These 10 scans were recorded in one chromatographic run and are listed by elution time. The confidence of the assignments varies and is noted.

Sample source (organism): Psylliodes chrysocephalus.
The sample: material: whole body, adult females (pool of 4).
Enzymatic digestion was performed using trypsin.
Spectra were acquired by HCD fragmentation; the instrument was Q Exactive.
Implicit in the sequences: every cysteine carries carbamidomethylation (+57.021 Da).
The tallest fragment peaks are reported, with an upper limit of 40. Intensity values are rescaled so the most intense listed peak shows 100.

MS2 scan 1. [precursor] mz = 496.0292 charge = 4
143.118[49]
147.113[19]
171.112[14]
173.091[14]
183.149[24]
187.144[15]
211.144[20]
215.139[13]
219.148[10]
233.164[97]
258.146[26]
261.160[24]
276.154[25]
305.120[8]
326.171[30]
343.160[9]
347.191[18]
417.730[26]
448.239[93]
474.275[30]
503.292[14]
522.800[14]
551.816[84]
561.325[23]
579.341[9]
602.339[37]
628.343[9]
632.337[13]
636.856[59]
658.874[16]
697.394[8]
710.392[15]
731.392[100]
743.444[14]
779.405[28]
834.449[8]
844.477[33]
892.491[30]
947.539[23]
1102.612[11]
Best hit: KNNVQIHLPLDFITAEK as its M+1 isotope (99%)
Matched intensity: 39%; Neutral mass: 1980.088 Da (M+1 peak)
Fragment matches:
143.118[49] [?]
147.113[19] [y1]
171.112[14] [?]
173.091[14] [?]
183.149[24] [?]
187.144[15] [?]
211.144[20] [?]
215.139[13] [?]
219.148[10] [?]
233.164[97] [?]
258.146[26] [y2-H2O]
261.160[24] [?]
276.154[25] [y2]
305.120[8] [?]
326.171[30] [int PLD]
343.160[9] [?]
347.191[18] [y3]
417.730[26] [b7^2]
448.239[93] [y4]
474.275[30] [b8^2]
503.292[14] [?]
522.800[14] [b9^2]
551.816[84] [?]
561.325[23] [y5]
579.341[9] [b10^2]
602.339[37] [?]
628.343[9] [b11-NH3^2]
632.337[13] [?]
636.856[59] [b11^2]
658.874[16] [?]
697.394[8] [b6]
710.392[15] [b12^2]
731.392[100] [?]
743.444[14] [?]
779.405[28] [?]
834.449[8] [b7]
844.477[33] [?]
892.491[30] [?]
947.539[23] [b8]
1102.612[11] [?]

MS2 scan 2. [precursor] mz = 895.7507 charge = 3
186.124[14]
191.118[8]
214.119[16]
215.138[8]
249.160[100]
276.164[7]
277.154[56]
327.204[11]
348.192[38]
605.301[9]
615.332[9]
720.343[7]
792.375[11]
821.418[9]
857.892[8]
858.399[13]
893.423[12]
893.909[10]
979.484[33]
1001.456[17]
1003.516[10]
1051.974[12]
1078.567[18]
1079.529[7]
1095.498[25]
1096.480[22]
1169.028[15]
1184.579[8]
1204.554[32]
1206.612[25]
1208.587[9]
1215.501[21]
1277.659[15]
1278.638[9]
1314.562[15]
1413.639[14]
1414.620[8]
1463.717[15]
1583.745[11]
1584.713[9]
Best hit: YIAFSTSEAMGIVVHENDDSSHFK as its M+1 isotope (99%)
Matched intensity: 60%; Neutral mass: 2684.230 Da (M+1 peak)
Fragment matches:
186.124[14] [?]
191.118[8] [?]
214.119[16] [?]
215.138[8] [?]
249.160[100] [a2]
276.164[7] [?]
277.154[56] [b2]
327.204[11] [?]
348.192[38] [b3]
605.301[9] [y5]
615.332[9] [?]
720.343[7] [y6]
792.375[11] [y14^2]
821.418[9] [?]
857.892[8] [y15^2]
858.399[13] [y15^2 isotope]
893.423[12] [y16^2]
893.909[10] [?]
979.484[33] [?]
1001.456[17] [y18^2]
1003.516[10] [?]
1051.974[12] [y19^2]
1078.567[18] [?]
1079.529[7] [?]
1095.498[25] [y20^2]
1096.480[22] [?]
1169.028[15] [y21^2]
1184.579[8] [?]
1204.554[32] [y22^2]
1206.612[25] [?]
1208.587[9] [?]
1215.501[21] [y10]
1277.659[15] [?]
1278.638[9] [?]
1314.562[15] [y11]
1413.639[14] [y12]
1414.620[8] [?]
1463.717[15] [?]
1583.745[11] [y14]
1584.713[9] [?]

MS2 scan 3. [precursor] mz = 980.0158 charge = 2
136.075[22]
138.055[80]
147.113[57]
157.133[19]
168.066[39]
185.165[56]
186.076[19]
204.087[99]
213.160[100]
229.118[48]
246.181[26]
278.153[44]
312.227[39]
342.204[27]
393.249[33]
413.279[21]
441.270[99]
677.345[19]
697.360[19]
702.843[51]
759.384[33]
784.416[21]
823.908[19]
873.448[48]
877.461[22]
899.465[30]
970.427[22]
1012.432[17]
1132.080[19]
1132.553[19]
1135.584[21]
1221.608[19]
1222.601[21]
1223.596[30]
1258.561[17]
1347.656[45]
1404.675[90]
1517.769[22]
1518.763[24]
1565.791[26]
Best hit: LVVEIGPDHVDYLDFVK as its M+1 isotope (99%)
Matched intensity: 61%; Neutral mass: 1958.017 Da (M+1 peak)
Fragment matches:
136.075[22] [imm Y]
138.055[80] [?]
147.113[57] [y1]
157.133[19] [?]
168.066[39] [?]
185.165[56] [a2]
186.076[19] [?]
204.087[99] [?]
213.160[100] [b2]
229.118[48] [int VE]
246.181[26] [y2]
278.153[44] [?]
312.227[39] [b3]
342.204[27] [int VEI]
393.249[33] [y3]
413.279[21] [?]
441.270[99] [b4]
677.345[19] [?]
697.360[19] [?]
702.843[51] [y12^2]
759.384[33] [y13^2]
784.416[21] [y6]
823.908[19] [y14^2]
873.448[48] [y15^2]
877.461[22] [?]
899.465[30] [?]
970.427[22] [?]
1012.432[17] [?]
1132.080[19] [?]
1132.553[19] [?]
1135.584[21] [y9]
1221.608[19] [?]
1222.601[21] [?]
1223.596[30] [?]
1258.561[17] [?]
1347.656[45] [y11]
1404.675[90] [y12]
1517.769[22] [y13]
1518.763[24] [y13 isotope]
1565.791[26] [b14]

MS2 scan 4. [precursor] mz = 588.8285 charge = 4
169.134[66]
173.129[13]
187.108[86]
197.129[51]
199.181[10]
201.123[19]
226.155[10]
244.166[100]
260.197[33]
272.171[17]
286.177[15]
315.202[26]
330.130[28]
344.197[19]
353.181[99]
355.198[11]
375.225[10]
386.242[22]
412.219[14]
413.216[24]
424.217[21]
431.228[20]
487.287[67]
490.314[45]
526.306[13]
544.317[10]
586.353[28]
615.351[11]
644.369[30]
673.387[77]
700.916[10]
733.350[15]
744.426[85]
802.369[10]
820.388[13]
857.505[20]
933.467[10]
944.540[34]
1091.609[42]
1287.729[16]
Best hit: SVVSYNTSILPVFSLASVTAAPK as its M+1 isotope (99%)
Matched intensity: 74%; Neutral mass: 2351.285 Da (M+1 peak)
Fragment matches:
169.134[66] [int PV-CO]
173.129[13] [int SI-CO]
187.108[86] [b2]
197.129[51] [int PV]
199.181[10] [?]
201.123[19] [int SI]
226.155[10] [y2-H2O]
244.166[100] [y2]
260.197[33] [?]
272.171[17] [?]
286.177[15] [b3]
315.202[26] [y3]
330.130[28] [?]
344.197[19] [int PVF]
353.181[99] [?]
355.198[11] [b4-H2O]
375.225[10] [?]
386.242[22] [y4]
412.219[14] [?]
413.216[24] [?]
424.217[21] [?]
431.228[20] [int PVFS]
487.287[67] [y5]
490.314[45] [?]
526.306[13] [?]
544.317[10] [int PVFSL]
586.353[28] [y6]
615.351[11] [int PVFSLA]
644.369[30] [y13^2]
673.387[77] [y7]
700.916[10] [y14^2]
733.350[15] [b7-H2O]
744.426[85] [y8]
802.369[10] [?]
820.388[13] [b8-H2O]
857.505[20] [y9]
933.467[10] [b9-H2O]
944.540[34] [y10]
1091.609[42] [y11]
1287.729[16] [y13]

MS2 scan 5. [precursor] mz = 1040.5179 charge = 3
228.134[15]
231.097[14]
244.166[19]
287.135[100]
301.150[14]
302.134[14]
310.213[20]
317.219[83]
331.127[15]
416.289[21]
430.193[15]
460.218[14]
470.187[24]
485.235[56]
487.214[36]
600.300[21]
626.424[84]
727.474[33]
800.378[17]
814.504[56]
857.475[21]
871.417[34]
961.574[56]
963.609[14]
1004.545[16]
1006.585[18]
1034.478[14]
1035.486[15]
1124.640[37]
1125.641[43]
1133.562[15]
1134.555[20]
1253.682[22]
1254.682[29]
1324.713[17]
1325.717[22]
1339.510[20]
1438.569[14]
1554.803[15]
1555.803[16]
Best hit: GESNVIEAAYVQSDVTEAEYFSTPLVLGK as its M+3 isotope (98%)
Matched intensity: 72%; Neutral mass: 3118.532 Da (M+3 peak)
Fragment matches:
228.134[15] [int VQ]
231.097[14] [int TE]
244.166[19] [?]
287.135[100] [?]
301.150[14] [int SNV]
302.134[14] [int SDV]
310.213[20] [int PLV]
317.219[83] [y3]
331.127[15] [int ESN]
416.289[21] [y4]
430.193[15] [int ESNV]
460.218[14] [?]
470.187[24] [b5-NH3]
485.235[56] [?]
487.214[36] [b5]
600.300[21] [b6]
626.424[84] [y6]
727.474[33] [y7]
800.378[17] [b8]
814.504[56] [y8]
857.475[21] [?]
871.417[34] [b9]
961.574[56] [y9]
963.609[14] [?]
1004.545[16] [?]
1006.585[18] [?]
1034.478[14] [b10]
1035.486[15] [b10 isotope]
1124.640[37] [y10]
1125.641[43] [y10 isotope]
1133.562[15] [b11]
1134.555[20] [?]
1253.682[22] [y11]
1254.682[29] [y11 isotope]
1324.713[17] [y12]
1325.717[22] [y12 isotope]
1339.510[20] [?]
1438.569[14] [?]
1554.803[15] [y14]
1555.803[16] [y14 isotope]

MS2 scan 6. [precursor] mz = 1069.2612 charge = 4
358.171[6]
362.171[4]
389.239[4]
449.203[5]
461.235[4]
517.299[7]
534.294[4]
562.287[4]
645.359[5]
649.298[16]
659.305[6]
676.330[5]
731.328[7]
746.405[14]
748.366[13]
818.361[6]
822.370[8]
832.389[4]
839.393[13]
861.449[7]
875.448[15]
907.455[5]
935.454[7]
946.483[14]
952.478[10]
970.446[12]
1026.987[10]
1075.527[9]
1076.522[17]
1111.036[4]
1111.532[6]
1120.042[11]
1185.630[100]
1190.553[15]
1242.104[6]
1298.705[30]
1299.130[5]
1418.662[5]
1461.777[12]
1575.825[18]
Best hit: KNDPDKTGQVNFDGFFEIVSPFLEEDLDEAETQQELK as its M+2 isotope (90%)
Matched intensity: 41%; Neutral mass: 4273.016 Da (M+2 peak)
Fragment matches:
358.171[6] [b3]
362.171[4] [?]
389.239[4] [y3]
449.203[5] [?]
461.235[4] [?]
517.299[7] [y4]
534.294[4] [?]
562.287[4] [?]
645.359[5] [y5]
649.298[16] [?]
659.305[6] [?]
676.330[5] [?]
731.328[7] [int PFLEED]
746.405[14] [y6]
748.366[13] [?]
818.361[6] [?]
822.370[8] [?]
832.389[4] [b15^2]
839.393[13] [b8-NH3]
861.449[7] [?]
875.448[15] [y7]
907.455[5] [?]
935.454[7] [?]
946.483[14] [y8]
952.478[10] [?]
970.446[12] [b17^2]
1026.987[10] [b18^2]
1075.527[9] [y9]
1076.522[17] [b19^2]
1111.036[4] [b20-H2O^2]
1111.532[6] [b20-NH3^2]
1120.042[11] [b20^2]
1185.630[100] [?]
1190.553[15] [y10]
1242.104[6] [b22^2]
1298.705[30] [?]
1299.130[5] [?]
1418.662[5] [y12]
1461.777[12] [?]
1575.825[18] [?]

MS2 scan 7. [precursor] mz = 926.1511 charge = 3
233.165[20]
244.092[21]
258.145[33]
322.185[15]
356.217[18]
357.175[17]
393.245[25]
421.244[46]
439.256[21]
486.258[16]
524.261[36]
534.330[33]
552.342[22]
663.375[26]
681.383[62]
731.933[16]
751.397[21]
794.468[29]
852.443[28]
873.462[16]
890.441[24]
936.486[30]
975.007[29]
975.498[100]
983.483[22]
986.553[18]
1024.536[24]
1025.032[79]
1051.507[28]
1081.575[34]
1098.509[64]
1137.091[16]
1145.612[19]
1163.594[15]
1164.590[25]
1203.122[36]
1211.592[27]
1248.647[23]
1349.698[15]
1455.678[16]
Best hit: VGTLDQLVGLSDDLGKLDGFVEQ(deam)VTR as its M+1 isotope (70%); or anything else (30%)
Neutral mass: 2775.431 Da (M+1 peak)
Fragment matches:
233.165[20] [?]
244.092[21] [?]
258.145[33] [b3]
322.185[15] [?]
356.217[18] [?]
357.175[17] [int LDQ]
393.245[25] [?]
421.244[46] [?]
439.256[21] [?]
486.258[16] [b5]
524.261[36] [?]
534.330[33] [?]
552.342[22] [?]
663.375[26] [?]
681.383[62] [?]
731.933[16] [?]
751.397[21] [?]
794.468[29] [?]
852.443[28] [?]
873.462[16] [?]
890.441[24] [y16^2]
936.486[30] [y8]
975.007[29] [?]
975.498[100] [y18^2]
983.483[22] [?]
986.553[18] [?]
1024.536[24] [?]
1025.032[79] [y19^2]
1051.507[28] [y9]
1081.575[34] [y20^2]
1098.509[64] [?]
1137.091[16] [y21-NH3^2]
1145.612[19] [y21^2]
1163.594[15] [?]
1164.590[25] [y10]
1203.122[36] [y22^2]
1211.592[27] [?]
1248.647[23] [?]
1349.698[15] [y12]
1455.678[16] [?]

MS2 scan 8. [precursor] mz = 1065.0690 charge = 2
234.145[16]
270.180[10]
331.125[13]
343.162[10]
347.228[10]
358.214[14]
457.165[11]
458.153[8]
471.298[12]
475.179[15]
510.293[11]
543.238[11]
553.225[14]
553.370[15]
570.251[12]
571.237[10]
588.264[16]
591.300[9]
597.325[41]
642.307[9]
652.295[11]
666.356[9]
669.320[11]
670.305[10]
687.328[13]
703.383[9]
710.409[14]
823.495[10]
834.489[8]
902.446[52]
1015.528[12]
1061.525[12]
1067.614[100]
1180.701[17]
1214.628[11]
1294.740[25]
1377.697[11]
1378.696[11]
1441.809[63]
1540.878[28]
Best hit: GSTNDLVFNIPFLISYISK as its M+1 isotope (99%)
Matched intensity: 71%; Neutral mass: 2128.123 Da (M+1 peak)
Fragment matches:
234.145[16] [y2]
270.180[10] [?]
331.125[13] [int TND]
343.162[10] [int NDL]
347.228[10] [y3]
358.214[14] [int IPF]
457.165[11] [b5-H2O]
458.153[8] [b5-NH3]
471.298[12] [int IPFL]
475.179[15] [b5]
510.293[11] [y4]
543.238[11] [?]
553.225[14] [?]
553.370[15] [?]
570.251[12] [b6-H2O]
571.237[10] [b6-NH3]
588.264[16] [b6]
591.300[9] [?]
597.325[41] [y5]
642.307[9] [?]
652.295[11] [?]
666.356[9] [?]
669.320[11] [b7-H2O]
670.305[10] [b7-NH3]
687.328[13] [b7]
703.383[9] [?]
710.409[14] [y6]
823.495[10] [y7]
834.489[8] [?]
902.446[52] [?]
1015.528[12] [?]
1061.525[12] [b10]
1067.614[100] [y9]
1180.701[17] [y10]
1214.628[11] [?]
1294.740[25] [y11]
1377.697[11] [?]
1378.696[11] [?]
1441.809[63] [y12]
1540.878[28] [y13]

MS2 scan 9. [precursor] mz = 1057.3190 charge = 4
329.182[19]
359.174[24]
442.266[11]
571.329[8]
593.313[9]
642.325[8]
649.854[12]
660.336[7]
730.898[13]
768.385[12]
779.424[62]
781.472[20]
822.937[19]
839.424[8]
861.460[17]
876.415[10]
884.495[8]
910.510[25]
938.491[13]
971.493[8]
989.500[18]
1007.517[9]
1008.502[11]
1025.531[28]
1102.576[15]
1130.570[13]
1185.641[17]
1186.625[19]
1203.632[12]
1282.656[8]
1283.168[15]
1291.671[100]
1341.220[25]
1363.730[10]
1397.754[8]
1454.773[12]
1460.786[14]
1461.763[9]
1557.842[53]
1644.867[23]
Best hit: NLMSTLSELITLNIVPIINTNDAVSPPPQIDEPIGGRPGK as its M+2 isotope (75%); or NLMSTLSELITLN(deam)IVPIINTNDAVSPPPQIDEPIGGRPGK as its M+1 isotope (15%)
The 1 Da shift has two readings: isotope or deamidation.
Neutral mass: 4225.247 Da (M+2 peak)
Fragment matches for the leading candidate:
329.182[19] [int TLN]
359.174[24] [b3]
442.266[11] [int ITLN]
571.329[8] [y6]
593.313[9] [?]
642.325[8] [b6-H2O]
649.854[12] [?]
660.336[7] [b6]
730.898[13] [y14^2]
768.385[12] [?]
779.424[62] [y15^2]
781.472[20] [y8]
822.937[19] [y16^2]
839.424[8] [?]
861.460[17] [y25^3]
876.415[10] [b8]
884.495[8] [?]
910.510[25] [y9]
938.491[13] [?]
971.493[8] [b9-H2O]
989.500[18] [b9]
1007.517[9] [y10-H2O]
1008.502[11] [y10-NH3]
1025.531[28] [y10]
1102.576[15] [b10]
1130.570[13] [?]
1185.641[17] [?]
1186.625[19] [y23^2]
1203.632[12] [b11]
1282.656[8] [y25-H2O^2]
1283.168[15] [y25-NH3^2]
1291.671[100] [y25^2]
1341.220[25] [y26^2]
1363.730[10] [y13]
1397.754[8] [y27^2]
1454.773[12] [y28^2]
1460.786[14] [y14]
1461.763[9] [?]
1557.842[53] [y15]
1644.867[23] [y16]

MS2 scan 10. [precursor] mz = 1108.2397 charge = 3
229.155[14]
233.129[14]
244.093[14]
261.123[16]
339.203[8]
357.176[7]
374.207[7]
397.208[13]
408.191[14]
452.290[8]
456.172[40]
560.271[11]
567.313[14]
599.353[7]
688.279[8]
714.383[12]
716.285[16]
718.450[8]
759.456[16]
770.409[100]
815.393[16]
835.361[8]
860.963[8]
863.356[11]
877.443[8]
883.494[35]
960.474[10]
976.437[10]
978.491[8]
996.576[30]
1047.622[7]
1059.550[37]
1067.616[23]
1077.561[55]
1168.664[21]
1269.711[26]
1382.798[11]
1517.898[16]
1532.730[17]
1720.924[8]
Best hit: FPQLLDYTVPNEDPYFLTTALIPLYSYK as its M+1 isotope (98%)
Matched intensity: 81%; Neutral mass: 3321.697 Da (M+1 peak)
Fragment matches:
229.155[14] [?]
233.129[14] [int PY-CO]
244.093[14] [int NE]
261.123[16] [int PY]
339.203[8] [int PQL]
357.176[7] [?]
374.207[7] [int PLY]
397.208[13] [y3]
408.191[14] [int PYF]
452.290[8] [int PQLL]
456.172[40] [int PNED]
560.271[11] [y4]
567.313[14] [int PQLLD]
599.353[7] [b5]
688.279[8] [?]
714.383[12] [b6]
716.285[16] [int PNEDPY]
718.450[8] [?]
759.456[16] [?]
770.409[100] [y6]
815.393[16] [?]
835.361[8] [?]
860.963[8] [?]
863.356[11] [?]
877.443[8] [b7]
883.494[35] [y7]
960.474[10] [b8-H2O]
976.437[10] [?]
978.491[8] [b8]
996.576[30] [y8]
1047.622[7] [?]
1059.550[37] [b9-H2O]
1067.616[23] [y9]
1077.561[55] [b9]
1168.664[21] [y10]
1269.711[26] [y11]
1382.798[11] [y12]
1517.898[16] [?]
1532.730[17] [b13]
1720.924[8] [?]